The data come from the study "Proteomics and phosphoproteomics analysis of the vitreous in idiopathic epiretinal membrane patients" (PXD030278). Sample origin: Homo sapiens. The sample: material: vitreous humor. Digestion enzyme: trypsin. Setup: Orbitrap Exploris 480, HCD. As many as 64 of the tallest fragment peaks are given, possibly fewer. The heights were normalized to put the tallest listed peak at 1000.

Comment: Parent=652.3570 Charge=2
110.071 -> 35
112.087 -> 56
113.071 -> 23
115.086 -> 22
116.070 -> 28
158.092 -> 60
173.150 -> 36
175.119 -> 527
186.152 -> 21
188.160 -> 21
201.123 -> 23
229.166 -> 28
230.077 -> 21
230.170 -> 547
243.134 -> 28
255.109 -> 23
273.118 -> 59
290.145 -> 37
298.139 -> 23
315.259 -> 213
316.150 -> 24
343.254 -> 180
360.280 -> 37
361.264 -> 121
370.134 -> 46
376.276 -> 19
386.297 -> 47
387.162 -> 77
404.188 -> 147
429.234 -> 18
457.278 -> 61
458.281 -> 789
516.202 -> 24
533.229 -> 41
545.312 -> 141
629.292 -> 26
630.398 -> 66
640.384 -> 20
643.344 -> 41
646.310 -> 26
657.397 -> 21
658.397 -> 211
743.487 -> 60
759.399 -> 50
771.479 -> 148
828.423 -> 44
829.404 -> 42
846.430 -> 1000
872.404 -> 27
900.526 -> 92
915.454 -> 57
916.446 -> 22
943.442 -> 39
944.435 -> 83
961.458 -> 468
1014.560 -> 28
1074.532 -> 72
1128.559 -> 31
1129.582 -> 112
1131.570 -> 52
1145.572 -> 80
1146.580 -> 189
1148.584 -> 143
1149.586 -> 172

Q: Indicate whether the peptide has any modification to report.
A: Yes. To report: a TMT 6/10/11-plex tag on the N-terminus.

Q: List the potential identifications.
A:
  (+229.16)-IDSLLENDR [99%]

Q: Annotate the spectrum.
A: [(112.087, "Imm-R-17"), (158.092, "y1-17"), (175.119, "y1"), (201.123, "internal SL"), (230.077, "internal ND"), (230.170, "whole tag"), (243.134, "internal LE"), (273.118, "y2-17"), (290.145, "y2"), (298.139, "internal DSL-18"), (315.259, "a1"), (316.150, "internal DSL"), (343.254, "b1"), (387.162, "y3-17"), (404.188, "y3"), (429.234, "internal DSLL"), (458.281, "b2"), (516.202, "y4-17"), (533.229, "y4"), (545.312, "b3"), (629.292, "y5-17"), (630.398, "a4"), (640.384, "b4-18"), (643.344, "precursor-18^2"), (646.310, "y5"), (658.397, "b4"), (743.487, "a5"), (759.399, "y6"), (771.479, "b5"), (828.423, "y7-18"), (829.404, "y7-17"), (846.430, "y7"), (900.526, "b6"), (943.442, "y8-18"), (944.435, "y8-17"), (961.458, "y8"), (1014.560, "b7"), (1129.582, "b8")]

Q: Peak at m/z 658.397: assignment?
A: Assignment for m/z 658.397: b4, i.e. the first 4 residues (IDSL), charge 1+.

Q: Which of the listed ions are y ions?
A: y1, y2, y3, y4, y5, y6, y7 and y8.